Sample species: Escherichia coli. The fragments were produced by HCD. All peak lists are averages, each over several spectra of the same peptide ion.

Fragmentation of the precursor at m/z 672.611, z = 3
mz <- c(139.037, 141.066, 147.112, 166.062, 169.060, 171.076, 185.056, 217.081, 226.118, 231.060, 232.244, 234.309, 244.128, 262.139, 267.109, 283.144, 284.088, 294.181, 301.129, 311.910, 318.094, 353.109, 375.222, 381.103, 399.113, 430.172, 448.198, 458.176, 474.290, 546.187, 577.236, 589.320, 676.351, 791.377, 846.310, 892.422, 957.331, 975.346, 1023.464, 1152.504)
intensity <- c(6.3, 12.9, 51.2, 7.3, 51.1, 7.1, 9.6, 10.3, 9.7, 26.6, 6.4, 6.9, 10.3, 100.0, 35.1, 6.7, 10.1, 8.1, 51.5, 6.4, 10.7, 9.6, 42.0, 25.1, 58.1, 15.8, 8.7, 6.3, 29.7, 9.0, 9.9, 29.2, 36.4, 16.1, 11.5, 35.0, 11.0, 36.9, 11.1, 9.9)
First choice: EGN[Deamidated]DFYHEMTDSN[Deamidated]VIDK 0.99
Elemental formula: C85H122N20O35S
Explained intensity: 83%
Source protein: ATP synthase subunit beta (atpD, P0ABB4)
Location: 186-202
Species: Escherichia coli
Peak labels: 147.112 [y1], 169.060 [b2-H2O], 217.081 [internal TD], 231.060 [internal N[Deamidated]D], 244.128 [y2-H2O], 262.139 [y2], 267.109 [internal HE], 284.088 [b3-H2O], 301.129 [internal YH], 318.094 [internal DSN[Deamidated]], 375.222 [y3], 399.113 [b4-H2O], 430.172 [internal YHE], 448.198 [internal FYH], 474.290 [y4], 577.236 [internal FYHE], 589.320 [y5], 676.351 [y6], 791.377 [y7], 846.310 [b7-H2O], 892.422 [y8], 975.346 [b8-H2O], 1023.464 [y9], 1152.504 [y10]